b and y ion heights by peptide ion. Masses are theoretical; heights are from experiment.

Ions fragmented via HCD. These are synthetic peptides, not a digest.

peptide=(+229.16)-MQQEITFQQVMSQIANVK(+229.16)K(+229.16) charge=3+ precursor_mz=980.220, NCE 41
361.211	28	b1
376.276	36	y1
473.826	5	y4 2+
489.269	32	b2
509.345	9	y5 2+
617.328	39	b3
733.534	30	y2
738.952	5	y9 2+
746.370	100	b4
832.602	10	y3
859.455	60	b5
946.645	20	y4
960.502	60	b6
1017.682	26	y5
1107.571	17	b7
1130.766	13	y6
1235.629	14	b8
1345.857	9	y8

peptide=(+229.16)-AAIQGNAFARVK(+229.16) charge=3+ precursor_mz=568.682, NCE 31
301.207	62	b1
316.226	7	y3 2+
351.745	10	y4 2+
372.244	58	b2
376.276	99	y1
425.279	8	y5 2+
460.798	9	y6 2+
475.344	72	y2
485.328	72	b3
517.819	5	y7 2+
546.330	35	y8 2+
610.359	54	y9 2+
613.387	44	b4
615.351	57	b10 2+
631.445	4	y3
664.885	22	b11 2+
666.901	50	y10 2+
670.409	27	b5
702.420	100	y11 2+
784.451	34	b6
849.551	7	y5
855.489	56	b7
920.588	7	y6
1002.557	11	b8
1034.631	4	y7
1073.594	7	b9
1091.652	16	y8
1219.711	13	y9

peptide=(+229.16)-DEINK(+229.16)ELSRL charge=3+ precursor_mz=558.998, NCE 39
132.102	4	y1
288.203	4	y2
345.197	43	b1
375.235	22	y3
474.240	48	b2
487.813	4	y6 2+
488.319	26	y4
529.816	48	b5 2+
544.835	17	y7 2+
587.324	17	b3
594.337	100	b6 2+
601.377	17	y8 2+
617.362	9	y5
650.879	30	b7 2+
665.898	30	y9 2+
694.395	39	b8 2+
701.367	9	b4

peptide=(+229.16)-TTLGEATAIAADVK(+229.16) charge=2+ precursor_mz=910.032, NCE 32
331.218	23	b1
376.276	44	y1
432.266	25	b2
475.344	100	y2
545.350	23	b3
590.371	14	y3
602.371	9	b4
661.408	14	y4
731.414	22	b5
732.445	26	y5
802.451	12	b6
845.529	9	y6
903.498	10	b7
916.567	9	y7
974.536	12	b8
1017.614	7	y8
1087.620	10	b9
1088.651	10	y9
1158.657	4	b10
1217.694	2	y10
1229.694	2	b11
1274.715	5	y11
1344.721	6	b12

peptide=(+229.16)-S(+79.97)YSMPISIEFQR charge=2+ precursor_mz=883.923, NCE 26
175.119	39	y1
303.178	6	y2
397.169	47	b1
450.246	39	y3
579.289	24	y4
692.373	8	y5
778.304	32	b4
779.405	26	y6
892.489	8	y7
988.441	16	b6
989.541	100	y8
1120.582	25	y9
1207.614	23	y10
1317.600	9	b9
1370.677	38	y11

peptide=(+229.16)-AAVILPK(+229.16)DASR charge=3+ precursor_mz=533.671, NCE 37
175.119	28	y1
262.151	3	y2
301.207	16	b1
333.188	70	y3
372.244	22	b2
448.215	5	y4
451.766	21	y6 2+
471.313	63	b3
508.309	12	y7 2+
564.851	12	y8 2+
576.399	10	b7 2+
584.397	70	b4
614.385	16	y9 2+
633.913	100	b8 2+
649.903	30	y10 2+
669.431	13	b9 2+
697.481	31	b5
712.948	30	b10 2+
902.526	48	y6
1015.610	20	y7
1128.694	17	y8
1227.762	4	y9
1298.799	3	y10

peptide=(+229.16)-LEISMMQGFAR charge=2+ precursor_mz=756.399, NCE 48
175.119	87	y1
246.156	12	y2
343.254	70	b1
393.224	4	y3
450.246	14	y4
472.297	100	b2
578.305	4	y5
585.381	36	b3
672.413	65	b4
709.345	6	y6
803.453	22	b5
840.385	3	y7
927.418	6	y8
934.494	7	b6
1040.502	4	y9
1119.574	3	b8

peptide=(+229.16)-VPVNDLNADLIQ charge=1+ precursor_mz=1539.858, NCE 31
329.239	67	b1
426.291	5	b2
525.360	16	b3
639.403	12	b4
754.430	70	b5
867.514	26	b6
981.557	36	b7
1052.594	20	b8
1167.621	100	b9
1211.627	10	y11
1280.705	52	b10
1393.789	36	b11